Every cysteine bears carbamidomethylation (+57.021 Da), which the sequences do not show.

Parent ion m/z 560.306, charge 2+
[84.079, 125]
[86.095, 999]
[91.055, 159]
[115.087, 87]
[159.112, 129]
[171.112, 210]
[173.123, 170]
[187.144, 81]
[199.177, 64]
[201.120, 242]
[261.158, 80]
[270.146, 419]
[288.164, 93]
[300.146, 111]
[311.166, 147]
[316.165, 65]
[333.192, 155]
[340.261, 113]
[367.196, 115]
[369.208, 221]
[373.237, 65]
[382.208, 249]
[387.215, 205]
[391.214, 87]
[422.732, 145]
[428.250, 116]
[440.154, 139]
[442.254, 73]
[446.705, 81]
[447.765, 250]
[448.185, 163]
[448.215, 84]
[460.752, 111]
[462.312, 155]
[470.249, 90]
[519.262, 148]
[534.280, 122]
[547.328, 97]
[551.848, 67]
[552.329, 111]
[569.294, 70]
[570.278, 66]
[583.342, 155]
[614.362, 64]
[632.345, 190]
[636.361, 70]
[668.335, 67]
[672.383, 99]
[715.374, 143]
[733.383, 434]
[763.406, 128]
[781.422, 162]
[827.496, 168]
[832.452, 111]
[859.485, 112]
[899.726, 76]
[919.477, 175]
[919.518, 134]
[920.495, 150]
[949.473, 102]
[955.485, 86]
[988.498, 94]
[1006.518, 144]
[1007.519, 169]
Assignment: LSSVTIADWK, 99%
Modified residues: none
Calculated mass: 1118.5972 Da
Matched intensity: 48%
Cleavages seen: 8 of 9
Protein: DNA-damage-repair/toleration protein (L484_007962, W9R010)
Protein positions: 109-118
Precursor neutral mass: 1118.597 Da
Matched peaks:
333.192 y2
448.215 y3
519.262 y4
632.345 y5
733.383 y6
367.196 y6 2+
832.452 y7
919.477 y8
1006.518 y9
201.120 b2
387.215 b4
672.383 b7
316.165 y2-NH3
715.374 y6-H2O
988.498 y9-H2O
270.146 b3-H2O
369.208 b4-H2O
583.342 b6-H2O
955.485 b9-H2O
84.079 imm K-NH3
86.095 imm L/I
1007.519 y9 M+1

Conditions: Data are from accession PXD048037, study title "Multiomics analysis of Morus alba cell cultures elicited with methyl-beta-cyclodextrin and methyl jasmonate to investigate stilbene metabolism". In terms of species, the sample is from Morus alba. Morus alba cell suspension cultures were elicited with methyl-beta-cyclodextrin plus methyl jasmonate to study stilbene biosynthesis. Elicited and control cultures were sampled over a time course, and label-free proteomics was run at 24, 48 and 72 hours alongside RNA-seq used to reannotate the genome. Sample conditions: material: suspension culture cells; extract: total protein, phenol extraction, tryptic digest; time: 24 h. Digested with trypsin. Tandem mass spectra were obtained on 6550 iFunnel Q-TOF LC/MS by means of CID fragmentation.